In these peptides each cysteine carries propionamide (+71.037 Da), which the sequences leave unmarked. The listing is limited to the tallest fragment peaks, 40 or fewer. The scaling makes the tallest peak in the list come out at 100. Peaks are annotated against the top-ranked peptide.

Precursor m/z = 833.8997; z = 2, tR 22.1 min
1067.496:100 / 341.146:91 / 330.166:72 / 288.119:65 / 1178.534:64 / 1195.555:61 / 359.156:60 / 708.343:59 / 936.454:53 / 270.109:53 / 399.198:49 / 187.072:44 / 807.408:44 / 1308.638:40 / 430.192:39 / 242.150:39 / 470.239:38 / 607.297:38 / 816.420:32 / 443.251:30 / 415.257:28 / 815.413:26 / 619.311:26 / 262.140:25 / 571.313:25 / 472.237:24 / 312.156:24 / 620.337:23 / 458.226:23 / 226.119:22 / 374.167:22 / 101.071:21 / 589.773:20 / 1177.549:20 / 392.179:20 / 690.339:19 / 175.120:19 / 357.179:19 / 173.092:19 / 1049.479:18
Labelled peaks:
262.140  y2
399.198  y3
470.239  y4
607.297  y5
708.343  y6
807.408  y7
936.454  y8
1067.496  y9
1195.555  y10
1308.638  y11
690.339  y12^2
187.072  b2
288.119  b3
359.156  b4
472.237  b5
1049.479  y9-H2O
1177.549  y10-H2O
1178.534  y10-NH3
589.773  y10-NH3^2
270.109  b3-H2O
341.146  b4-H2O
173.092  int(TA)
242.150  int(LQ)
312.156  int(EVT-H2O)
330.166  int(EVT)
101.071  immonium Q
Proposed peptides:
1) GETALQMEVTHAHDK	99%
PTMs: none
Formula: C69H111N21O25S
Theoretical neutral mass: 1665.7781 Da
Precursor mass error: +4.1 ppm
Explained intensity: 77%
Residues whose order the peaks leave open: G1-E2, D14-K15

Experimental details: Digestion of the proteins employed trypsin. What were the spectra measured on? Q Exactive.